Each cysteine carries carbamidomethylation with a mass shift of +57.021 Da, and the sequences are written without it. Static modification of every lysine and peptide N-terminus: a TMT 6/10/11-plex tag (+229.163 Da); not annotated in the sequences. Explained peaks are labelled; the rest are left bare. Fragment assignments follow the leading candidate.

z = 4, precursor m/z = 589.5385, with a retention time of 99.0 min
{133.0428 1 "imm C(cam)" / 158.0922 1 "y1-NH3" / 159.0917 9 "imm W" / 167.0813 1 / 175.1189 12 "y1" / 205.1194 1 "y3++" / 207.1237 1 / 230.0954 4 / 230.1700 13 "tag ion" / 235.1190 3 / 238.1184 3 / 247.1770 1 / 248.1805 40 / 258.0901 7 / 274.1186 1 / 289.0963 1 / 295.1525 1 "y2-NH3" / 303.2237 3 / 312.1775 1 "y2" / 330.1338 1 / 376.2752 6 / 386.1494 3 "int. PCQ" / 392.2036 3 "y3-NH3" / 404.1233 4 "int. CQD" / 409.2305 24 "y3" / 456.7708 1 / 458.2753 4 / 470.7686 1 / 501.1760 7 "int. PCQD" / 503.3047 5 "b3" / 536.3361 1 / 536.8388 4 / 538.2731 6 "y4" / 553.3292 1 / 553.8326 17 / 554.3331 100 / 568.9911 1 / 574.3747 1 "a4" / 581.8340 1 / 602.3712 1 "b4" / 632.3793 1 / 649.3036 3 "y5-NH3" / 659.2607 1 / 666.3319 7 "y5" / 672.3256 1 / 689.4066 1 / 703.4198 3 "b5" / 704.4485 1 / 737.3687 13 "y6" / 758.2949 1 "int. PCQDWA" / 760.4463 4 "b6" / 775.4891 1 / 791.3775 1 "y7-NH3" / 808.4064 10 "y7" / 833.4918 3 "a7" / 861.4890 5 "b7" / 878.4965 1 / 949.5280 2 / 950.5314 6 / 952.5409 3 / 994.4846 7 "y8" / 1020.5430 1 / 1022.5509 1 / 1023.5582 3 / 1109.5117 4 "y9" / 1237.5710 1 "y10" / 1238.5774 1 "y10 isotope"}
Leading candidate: ATTVTGTPCQDWAAQEPHR
Assignment confidence: secure
Modifications: only the fixed ones | Monoisotopic mass: 2354.1276 Da | Precursor mass error: -1.2 ppm | From protein: Plasminogen (PLG, P00747) | Neutral mass: 2354.125 Da

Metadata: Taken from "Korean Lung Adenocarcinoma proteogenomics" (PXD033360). Sampled organism(s): Homo sapiens. Sample conditions: material: lung tissue; clinical group: never-smoker lung adenocarcinoma without EGFR or ALK alteration; extract: tryptic peptides, high-pH reversed-phase fraction, global proteome; fraction: 7. Protease used: trypsin. Acquisition details: instrument Q Exactive, fragmentation HCD.